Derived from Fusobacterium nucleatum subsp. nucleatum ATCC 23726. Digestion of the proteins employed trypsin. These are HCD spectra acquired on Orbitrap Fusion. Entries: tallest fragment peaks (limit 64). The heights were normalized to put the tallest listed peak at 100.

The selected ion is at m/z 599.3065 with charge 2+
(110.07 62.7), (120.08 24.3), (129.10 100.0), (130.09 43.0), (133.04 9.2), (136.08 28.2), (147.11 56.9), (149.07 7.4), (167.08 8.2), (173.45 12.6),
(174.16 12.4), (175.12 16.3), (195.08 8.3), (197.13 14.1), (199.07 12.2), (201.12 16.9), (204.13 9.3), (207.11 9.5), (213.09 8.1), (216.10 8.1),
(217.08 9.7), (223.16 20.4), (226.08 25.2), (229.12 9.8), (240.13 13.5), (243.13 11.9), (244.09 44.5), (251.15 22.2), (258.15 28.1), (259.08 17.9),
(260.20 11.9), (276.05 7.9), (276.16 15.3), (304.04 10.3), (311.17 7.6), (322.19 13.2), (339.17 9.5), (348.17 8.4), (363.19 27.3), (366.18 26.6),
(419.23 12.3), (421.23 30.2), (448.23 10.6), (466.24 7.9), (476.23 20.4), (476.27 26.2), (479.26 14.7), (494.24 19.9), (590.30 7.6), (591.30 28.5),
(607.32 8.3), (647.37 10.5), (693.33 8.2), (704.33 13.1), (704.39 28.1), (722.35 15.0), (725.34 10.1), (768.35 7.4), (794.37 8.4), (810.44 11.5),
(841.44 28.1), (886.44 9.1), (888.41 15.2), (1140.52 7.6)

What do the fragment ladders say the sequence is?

Neutral precursor mass: 1196.598 Da, from m/z 599.3065 at charge 2+.

y ladder, starting at 19.018 for water plus a proton, read from the C-terminus:
y1 147.11: +128.09 = K
y2 276.16: +129.05 = E
y3 363.19: +87.03 = S
y4 476.27: +113.08 = L/I
y5 591.30: +115.03 = D
y6 704.39: +113.09 = L/I
y7 841.44: +137.05 = H
Beyond the last y ion, up to the whole peptide (MH+): 356.17 = an unread stretch

b series, read from the N-terminus, starting from a proton (1.007):
b2 244.09: +243.08 = possibly D + Q, or E + N, or G + W (order not shown)
b4 494.24: +250.15 = possibly H + L/I (order not shown)
b5 607.32: +113.08 = L/I
b6 722.35: +115.03 = D

b 244.09 plus y 841.44 differs from the neutral mass plus two protons by 113.08 = L/I

So far the sequence reads [243.08]LHLDLSEK, with masses in place of the unread parts. Leu and Ile weigh the same, so both are written L.

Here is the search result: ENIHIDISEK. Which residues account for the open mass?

EN accounts for the 243.08 gap (calc. 243.086).
Its calculated mass is 1196.604 Da, and the precursor gives 1196.598.

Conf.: good, 90%
Labelled peaks: 147.11 -> y1, 276.16 -> y2, 363.19 -> y3, 476.27 -> y4, 591.30 -> y5, 704.39 -> y6, 841.44 -> y7, 421.23 -> y7²⁺, 244.09 -> b2, 494.24 -> b4, 607.32 -> b5, 722.35 -> b6, 129.10 -> y1-H2O, 130.09 -> y1-NH3, 258.15 -> y2-H2O, 226.08 -> b2-H2O, 339.17 -> b3-H2O, 476.23 -> b4-H2O, 704.33 -> b6-H2O, 216.10 -> a2, 466.24 -> a4, 590.30 -> precursor-H2O²⁺, 199.07 -> int SE-H2O, 201.12 -> int IS, 217.08 -> int SE, 223.16 -> int IH-CO, 229.12 -> int ID, 251.15 -> int IH, 366.18 -> int HID, 479.26 -> int IHID, 110.07 -> imm H